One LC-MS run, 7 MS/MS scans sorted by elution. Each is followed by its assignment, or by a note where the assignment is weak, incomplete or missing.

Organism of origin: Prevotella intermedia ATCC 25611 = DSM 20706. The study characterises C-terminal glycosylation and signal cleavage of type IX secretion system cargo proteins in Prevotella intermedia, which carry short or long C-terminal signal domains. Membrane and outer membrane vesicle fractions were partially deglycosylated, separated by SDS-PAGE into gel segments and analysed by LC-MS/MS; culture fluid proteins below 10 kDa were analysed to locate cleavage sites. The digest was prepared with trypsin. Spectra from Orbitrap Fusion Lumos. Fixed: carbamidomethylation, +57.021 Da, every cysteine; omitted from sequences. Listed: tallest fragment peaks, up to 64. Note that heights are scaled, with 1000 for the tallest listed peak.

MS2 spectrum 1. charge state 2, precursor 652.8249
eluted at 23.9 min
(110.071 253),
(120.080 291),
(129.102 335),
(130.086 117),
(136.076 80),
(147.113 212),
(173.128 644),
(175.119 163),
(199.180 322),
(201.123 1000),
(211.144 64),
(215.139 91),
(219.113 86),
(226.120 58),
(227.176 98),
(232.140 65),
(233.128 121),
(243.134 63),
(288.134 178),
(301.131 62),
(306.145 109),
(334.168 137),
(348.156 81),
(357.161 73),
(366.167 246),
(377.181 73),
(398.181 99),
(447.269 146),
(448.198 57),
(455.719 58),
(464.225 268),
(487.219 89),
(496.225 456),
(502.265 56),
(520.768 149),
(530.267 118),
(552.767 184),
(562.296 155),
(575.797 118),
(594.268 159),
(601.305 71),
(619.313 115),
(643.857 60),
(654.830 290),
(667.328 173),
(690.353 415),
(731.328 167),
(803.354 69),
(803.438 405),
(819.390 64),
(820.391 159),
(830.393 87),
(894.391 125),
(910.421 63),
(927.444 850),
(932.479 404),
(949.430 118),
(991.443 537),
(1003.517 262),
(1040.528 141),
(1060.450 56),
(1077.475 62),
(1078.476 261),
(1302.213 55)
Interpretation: TVLPYHTNGM[Oxidation]R
Assignment confidence: 0.99
Calculated mass: 1303.6343 Da
Precursor error: +0.7 ppm
Cleavages seen: 6 of 10
Observed mass: 1303.635 Da
Order taken from the database: T1-V2, T7-M10
Peaks accounted for: 175.119 y(1) +R | 594.268 y(5) | 731.328 y(6) +H | 366.167 y(6)++ | 894.391 y(7) +Y | 991.443 y(8) +P | 496.225 y(8)++ | 552.767 y(9)++ +L | 201.123 b(2) +TV | 530.267 y(5)-CH4SO | 667.328 y(6)-CH4SO | 334.168 y(6)-CH4SO++ | 357.161 y(6)-H2O++ | 830.393 y(7)-CH4SO | 927.444 y(8)-CH4SO | 464.225 y(8)-CH4SO++ | 487.219 y(8)-H2O++ | 1040.528 y(9)-CH4SO | 520.768 y(9)-CH4SO++ | 173.128 a(2) | 398.181 internal PYH | 110.071 Imm-H | 136.076 Imm-Y

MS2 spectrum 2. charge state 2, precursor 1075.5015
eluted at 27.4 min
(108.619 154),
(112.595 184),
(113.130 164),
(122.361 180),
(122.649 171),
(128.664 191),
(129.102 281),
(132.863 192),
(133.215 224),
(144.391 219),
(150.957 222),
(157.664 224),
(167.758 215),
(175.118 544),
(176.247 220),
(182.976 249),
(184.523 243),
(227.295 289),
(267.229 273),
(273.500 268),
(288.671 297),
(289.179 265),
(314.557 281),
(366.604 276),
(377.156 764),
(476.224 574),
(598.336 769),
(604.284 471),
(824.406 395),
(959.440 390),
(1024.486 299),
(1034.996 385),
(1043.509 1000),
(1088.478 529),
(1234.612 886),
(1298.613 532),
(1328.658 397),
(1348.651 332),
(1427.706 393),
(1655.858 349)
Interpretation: KYIADM[Oxidation]NPIEAM[Oxidation]NSIHDR
Assignment confidence: 0.60
Not ruled out: something unlisted - 0.40
Observed mass: 2148.988 Da
Peaks accounted for: 175.118 y(1) +R | 959.440 y(8) | 1088.478 y(9) +E | 1298.613 y(11) +PI | 824.406 y(7)-CH4SO | 1024.486 y(9)-CH4SO | 1234.612 y(11)-CH4SO | 1043.509 p-CH4SO++

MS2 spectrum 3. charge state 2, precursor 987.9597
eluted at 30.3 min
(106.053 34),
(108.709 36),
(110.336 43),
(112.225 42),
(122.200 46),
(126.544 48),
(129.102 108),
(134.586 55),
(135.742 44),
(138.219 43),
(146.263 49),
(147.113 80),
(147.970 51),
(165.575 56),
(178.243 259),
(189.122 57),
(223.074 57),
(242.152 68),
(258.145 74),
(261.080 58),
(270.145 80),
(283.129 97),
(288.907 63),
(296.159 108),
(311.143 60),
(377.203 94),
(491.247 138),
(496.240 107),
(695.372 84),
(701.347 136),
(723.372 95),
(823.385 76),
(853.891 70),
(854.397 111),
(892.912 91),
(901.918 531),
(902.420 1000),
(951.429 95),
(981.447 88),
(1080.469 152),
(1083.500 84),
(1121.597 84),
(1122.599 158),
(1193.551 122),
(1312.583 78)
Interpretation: ATPPTAENIEETTENTEK
Assignment confidence: 0.90
Calculated mass: 1973.9066 Da
Precursor error: -0.9 ppm
Cleavages seen: 8 of 17
Protein: Lipoprotein signal peptidase (lspA, A0A2G8I7Q1)
Protein positions: 207-224
Observed mass: 1973.905 Da
Order taken from the database: A1-T2, P4-N8, E11-E14, T16-E17
Peaks accounted for: 147.113 y(1) +K | 377.203 y(3) +TE | 491.247 y(4) +N | 951.429 y(8) | 1080.469 y(9) +E | 1193.551 y(10) +I | 901.918 y(16)++ | 270.145 b(3) +ATP | 129.102 y(1)-H2O | 258.145 y(2)-H2O | 892.912 y(16)-H2O++ | 242.152 a(3) | 296.159 internal TPP | 496.240 internal PPTAE | 902.420 y(16)++ isotope

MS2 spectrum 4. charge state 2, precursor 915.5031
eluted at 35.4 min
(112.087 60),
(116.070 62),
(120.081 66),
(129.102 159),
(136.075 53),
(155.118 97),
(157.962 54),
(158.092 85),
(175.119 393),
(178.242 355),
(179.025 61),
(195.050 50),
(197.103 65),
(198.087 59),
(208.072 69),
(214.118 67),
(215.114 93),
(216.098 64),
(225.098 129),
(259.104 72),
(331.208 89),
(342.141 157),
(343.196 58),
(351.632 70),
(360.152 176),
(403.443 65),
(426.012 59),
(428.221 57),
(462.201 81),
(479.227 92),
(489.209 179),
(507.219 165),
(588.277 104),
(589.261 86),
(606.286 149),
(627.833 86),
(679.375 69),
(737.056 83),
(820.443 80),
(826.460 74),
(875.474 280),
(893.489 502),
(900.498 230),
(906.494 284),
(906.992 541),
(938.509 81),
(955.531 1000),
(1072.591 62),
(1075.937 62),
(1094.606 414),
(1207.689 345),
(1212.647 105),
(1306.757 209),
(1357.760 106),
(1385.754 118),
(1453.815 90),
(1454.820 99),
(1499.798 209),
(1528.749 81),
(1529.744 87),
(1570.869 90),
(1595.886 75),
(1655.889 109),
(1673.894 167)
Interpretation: SGNTFVIRPQATLNVGR
Assignment confidence: 0.99
Calculated mass: 1828.9908 Da
Precursor error: +0.5 ppm
Cleavages seen: 8 of 16
Observed mass: 1828.992 Da
Order taken from the database: S1-N3, I7-R8, P9-L13, V15-G16
Peaks accounted for: 175.119 y(1) +R | 331.208 y(3) +VG | 955.531 y(9) | 259.104 b(3) +SGN | 360.152 b(4) +T | 507.219 b(5) +F | 606.286 b(6) +V | 875.474 b(8) +IR | 1385.754 b(13) | 1499.798 b(14) +N | 1655.889 b(16) +VG | 158.092 y(1)-NH3 | 215.114 y(2)-NH3 | 428.221 y(4)-NH3 | 938.509 y(9)-NH3 | 1094.606 y(10)-NH3 | 1207.689 y(11)-NH3 | 1306.757 y(12)-NH3 | 1453.815 y(13)-NH3 | 342.141 b(4)-H2O | 489.209 b(5)-H2O | 588.277 b(6)-H2O | 589.261 b(6)-NH3 | 627.833 b(12)-H2O++ | 479.227 a(5) | 1357.760 a(13) | 906.494 p-H2O++ | 906.992 p-NH3++ | 198.087 internal NT-H2O | 214.118 internal NV | 216.098 internal NT | 112.087 Imm-R-NH3 | 120.081 Imm-F | 1454.820 y(13)-NH3 isotope

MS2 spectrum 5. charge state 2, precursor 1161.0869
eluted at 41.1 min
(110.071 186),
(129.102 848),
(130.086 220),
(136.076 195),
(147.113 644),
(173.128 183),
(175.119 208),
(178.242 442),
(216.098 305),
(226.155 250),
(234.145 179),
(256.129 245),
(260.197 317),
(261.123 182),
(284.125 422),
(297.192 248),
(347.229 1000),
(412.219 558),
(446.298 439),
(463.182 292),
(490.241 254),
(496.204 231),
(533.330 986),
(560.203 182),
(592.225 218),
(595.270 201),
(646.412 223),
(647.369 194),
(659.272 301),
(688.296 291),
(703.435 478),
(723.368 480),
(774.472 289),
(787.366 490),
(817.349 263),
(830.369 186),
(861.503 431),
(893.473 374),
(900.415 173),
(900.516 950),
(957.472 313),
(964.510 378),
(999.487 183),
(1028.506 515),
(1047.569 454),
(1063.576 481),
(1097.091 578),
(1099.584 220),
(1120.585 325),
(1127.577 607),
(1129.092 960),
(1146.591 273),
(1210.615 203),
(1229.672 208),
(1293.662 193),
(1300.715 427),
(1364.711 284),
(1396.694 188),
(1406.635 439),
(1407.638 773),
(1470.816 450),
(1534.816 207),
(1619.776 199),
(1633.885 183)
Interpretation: KPADM[Oxidation]EVGLAVM[Oxidation]GESAGISVSIK
Assignment confidence: 0.99
Calculated mass: 2320.1654 Da
Precursor error: -2.7 ppm
Cleavages seen: 18 of 22
Observed mass: 2320.159 Da
Order taken from the database: K1-P2, M5-E6, G8-L9, G13-E14
Peaks accounted for: 147.113 y(1) +K | 260.197 y(2) +I | 347.229 y(3) +S | 446.298 y(4) +V | 533.330 y(5) +S | 646.412 y(6) +I | 703.435 y(7) +G | 774.472 y(8) +A | 861.503 y(9) +S | 1047.569 y(11) +GE | 1293.662 y(13) +VM[Oxidation] | 1364.711 y(14) +A | 1534.816 y(16) +GL | 1633.885 y(17) +V | 226.155 b(2) +KP | 297.192 b(3) +A | 412.219 b(4) +D | 688.296 b(6) +M[Oxidation]E | 787.366 b(7) +V | 957.472 b(9) +GL | 1028.506 b(10) +A | 1127.577 b(11) +V | 129.102 y(1)-H2O | 130.086 y(1)-NH3 | 1229.672 y(13)-CH4SO | 1300.715 y(14)-CH4SO | 1470.816 y(16)-CH4SO | 723.368 b(7)-CH4SO | 893.473 b(9)-CH4SO | 964.510 b(10)-CH4SO | 1063.576 b(11)-CH4SO | 1210.615 b(12)-CH4SO | 1099.584 a(11) | 1129.092 p-CH4SO++ | 216.098 internal SAG | 284.125 internal PAD | 560.203 internal PADM[Oxidation]E | 659.272 internal PADM[Oxidation]EV

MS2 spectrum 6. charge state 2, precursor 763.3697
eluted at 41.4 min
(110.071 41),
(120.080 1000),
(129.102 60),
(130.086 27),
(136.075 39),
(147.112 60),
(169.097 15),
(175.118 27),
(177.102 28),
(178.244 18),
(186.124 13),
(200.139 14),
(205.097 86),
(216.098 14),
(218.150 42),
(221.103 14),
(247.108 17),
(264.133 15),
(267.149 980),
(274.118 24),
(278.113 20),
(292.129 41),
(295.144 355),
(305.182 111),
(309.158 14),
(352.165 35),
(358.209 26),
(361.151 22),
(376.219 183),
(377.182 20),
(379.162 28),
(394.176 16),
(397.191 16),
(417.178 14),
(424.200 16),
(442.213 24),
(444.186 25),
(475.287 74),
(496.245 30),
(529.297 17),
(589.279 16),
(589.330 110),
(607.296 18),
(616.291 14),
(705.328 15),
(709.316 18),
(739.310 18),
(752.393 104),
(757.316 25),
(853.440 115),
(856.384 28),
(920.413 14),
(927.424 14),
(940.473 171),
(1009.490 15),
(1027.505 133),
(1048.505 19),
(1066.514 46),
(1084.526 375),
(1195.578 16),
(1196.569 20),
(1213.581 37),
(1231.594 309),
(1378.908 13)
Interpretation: FFFGSSTYNVASAK
Assignment confidence: 0.99
Calculated mass: 1524.7249 Da
Precursor error: -0.0 ppm
Cleavages seen: 12 of 13
Protein: Uncharacterized protein (CTI18_03575, A0A2G8IAC2)
Protein positions: 451-464
Observed mass: 1524.725 Da
Order taken from the database: none
Peaks accounted for: 147.112 y(1) +K | 218.150 y(2) +A | 305.182 y(3) +S | 376.219 y(4) +A | 475.287 y(5) +V | 589.330 y(6) +N | 752.393 y(7) +Y | 853.440 y(8) +T | 940.473 y(9) +S | 1027.505 y(10) +S | 1084.526 y(11) +G | 1231.594 y(12) +F | 295.144 b(2) +FF | 442.213 b(3) +F | 129.102 y(1)-H2O | 130.086 y(1)-NH3 | 200.139 y(2)-H2O | 358.209 y(4)-H2O | 1009.490 y(10)-H2O | 1066.514 y(11)-H2O | 1213.581 y(12)-H2O | 607.296 y(12)-H2O++ | 424.200 b(3)-H2O | 267.149 a(2) | 177.102 internal FG-CO | 205.097 internal FG | 274.118 internal FGS-H2O | 278.113 internal YN | 292.129 internal FGS | 352.165 internal FFG | 361.151 internal TYN-H2O | 377.182 internal YNV | 379.162 internal TYN | 120.080 Imm-F | 136.075 Imm-Y

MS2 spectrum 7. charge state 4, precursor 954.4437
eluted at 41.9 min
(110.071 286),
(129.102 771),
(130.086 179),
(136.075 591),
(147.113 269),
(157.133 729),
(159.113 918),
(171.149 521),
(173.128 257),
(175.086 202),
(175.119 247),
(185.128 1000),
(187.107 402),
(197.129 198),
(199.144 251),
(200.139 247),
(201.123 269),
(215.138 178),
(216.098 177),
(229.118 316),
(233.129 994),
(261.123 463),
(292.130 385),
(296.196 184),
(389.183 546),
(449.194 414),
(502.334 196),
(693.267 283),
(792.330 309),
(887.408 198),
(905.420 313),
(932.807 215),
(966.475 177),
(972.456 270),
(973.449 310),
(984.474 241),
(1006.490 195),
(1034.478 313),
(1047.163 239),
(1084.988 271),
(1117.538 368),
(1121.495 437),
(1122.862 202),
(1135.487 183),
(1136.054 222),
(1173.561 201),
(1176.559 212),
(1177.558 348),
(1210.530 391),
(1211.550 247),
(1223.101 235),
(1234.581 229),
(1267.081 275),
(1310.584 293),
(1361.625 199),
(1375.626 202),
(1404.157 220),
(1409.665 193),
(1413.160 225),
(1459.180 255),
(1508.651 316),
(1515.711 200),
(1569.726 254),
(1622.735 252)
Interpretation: ALVEEDENPVVSIHDHGSAGHLNCLSELVEDCGGR
Assignment confidence: 0.90
Calculated mass: 3813.7323 Da
Precursor error: +3.5 ppm
Cleavages seen: 14 of 34
Protein: Phosphoribosylformylglycinamidine synthase (purL, A0A2G8IAN7)
Protein positions: 443-477
Observed mass: 3813.746 Da
Order taken from the database: A1-L2, V3-N8, H14-L22, N23-C24, S26-E27, E30-D31, C32-G34
Peaks accounted for: 175.119 y(1) +R | 449.194 y(4) +CGG | 693.267 y(6) +ED | 792.330 y(7) +V | 905.420 y(8) +L | 1121.495 y(10) +SE | 1234.581 y(11) +L | 1508.651 y(13) +NC | 1210.530 y(22)++ | 1267.081 y(23)++ +I | 1310.584 y(24)++ +S | 1409.665 y(26)++ +VV | 972.456 y(27)+++ +P | 185.128 b(2) +AL | 1122.862 b(31)+++ | 887.408 y(8)-H2O | 1177.558 b(11)-H2O | 1515.711 b(14)-NH3 | 157.133 a(2) | 216.098 internal GSA | 296.196 internal PVV | 110.071 Imm-H